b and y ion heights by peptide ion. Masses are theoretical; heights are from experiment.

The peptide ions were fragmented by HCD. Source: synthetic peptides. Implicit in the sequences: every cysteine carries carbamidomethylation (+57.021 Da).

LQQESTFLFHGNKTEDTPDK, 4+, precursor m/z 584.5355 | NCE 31
147.113	100	y1
242.150	100	b2
262.140	67	y2
370.208	18	b3
403.182	8	y7^2
414.530	40	y11^3
460.240	46	y4
467.230	2	y8^2
499.251	2	b4
550.270	7	y14^3
552.762	17	y10^2
583.953	16	y15^3
587.625	19	b15^3
612.964	7	y16^3
621.291	15	y11^2
694.826	35	y12^2
730.343	13	b19^3
751.368	28	y13^2
805.357	10	y7
816.412	13	b14^2
824.902	23	y14^2
875.426	22	y15^2
918.942	37	y16^2
933.452	4	y8
1047.492	6	y18^2
1047.495	6	y9
1104.517	5	y10
1241.576	24	y11

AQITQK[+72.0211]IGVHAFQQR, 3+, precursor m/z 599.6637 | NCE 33
175.119	19	y1
200.103	100	b2
303.178	7	y2
313.187	6	b3
393.704	19	y6^2
414.235	2	b4
431.236	13	y3
443.238	2	y7^2
471.749	15	y8^2
528.291	19	y9^2
578.305	20	y4
628.349	33	y10^2
649.342	39	y5
683.878	34	b12^2
692.378	11	y11^2
742.902	57	y12^2
747.907	3	b13^2
786.401	53	y6
799.444	30	y13^2
885.469	13	y7
942.490	94	y8
1055.574	43	y9
1255.691	20	y10
1366.748	2	b12
1383.749	3	y11

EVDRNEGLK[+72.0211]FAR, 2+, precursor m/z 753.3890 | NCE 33
175.119	82	y1
229.118	9	b2
246.156	8	y2
393.224	15	y3
500.246	11	b4
581.820	100	y9^2
593.341	16	y4
688.868	41	y11^2
706.425	8	y5
743.332	12	b6
763.446	48	y6
800.353	7	b7
892.489	16	y7
913.437	21	b8
1006.532	30	y8
1113.553	24	b9
1260.622	26	b10
1331.659	16	b11